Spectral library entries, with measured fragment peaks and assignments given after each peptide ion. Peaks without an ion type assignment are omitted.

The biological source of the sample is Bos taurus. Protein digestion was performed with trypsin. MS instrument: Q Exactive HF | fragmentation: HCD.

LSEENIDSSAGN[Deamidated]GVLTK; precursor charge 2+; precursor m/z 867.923
147.113 10 y1
185.165 7 internal VL-CO
201.123 16 b2
213.161 14 internal VL
228.136 10 internal NI
241.083 9 internal EE-H2O
248.162 16 y2
259.093 9 internal EE
312.156 10 b3-H2O
346.124 10 internal SEE
361.244 18 y3
373.136 9 internal EEN
517.330 9 y5
555.247 8 b5-H2O
556.228 9 b5-NH3
573.252 14 b5
615.343 17 y6-NH3
669.315 9 b6-NH3
689.377 22 y7
760.417 15 y8
802.367 8 y16-H2O²⁺
847.448 10 y9
934.480 32 y10
1049.514 100 y11
1162.587 27 y12
1276.629 23 y13
Estimated confidence: high, 95%

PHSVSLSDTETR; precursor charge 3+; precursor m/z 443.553
173.128 11 internal SL-CO
175.119 20 y1
183.113 22 internal SL-H2O
201.123 20 internal SL
202.107 56 b4-H2O²⁺
203.066 15 internal SD
207.123 6 a2
235.119 49 b2
244.626 6 y4-H2O²⁺
253.631 8 y4²⁺
254.629 10 b5²⁺
276.167 60 y2
304.140 7 b3-H2O
322.150 12 b3
345.654 14 y6-H2O²⁺
387.197 15 y3-H2O
403.211 12 b4-H2O
405.209 39 y3
421.219 8 b4
490.241 54 b5-H2O
506.257 100 y4
508.252 57 b5
621.278 79 y5
690.302 36 y6-H2O
708.314 77 y6
Estimated confidence: very high, 99%

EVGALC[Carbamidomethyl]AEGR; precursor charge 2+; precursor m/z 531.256
157.109 9 y1-H2O
158.092 37 y1-NH3
175.119 100 y1
201.123 25 a2
215.114 49 y2-NH3
229.118 60 b2
232.140 12 y2
357.179 18 b4
361.182 7 y3
432.220 12 y4
Estimated confidence: high, 90%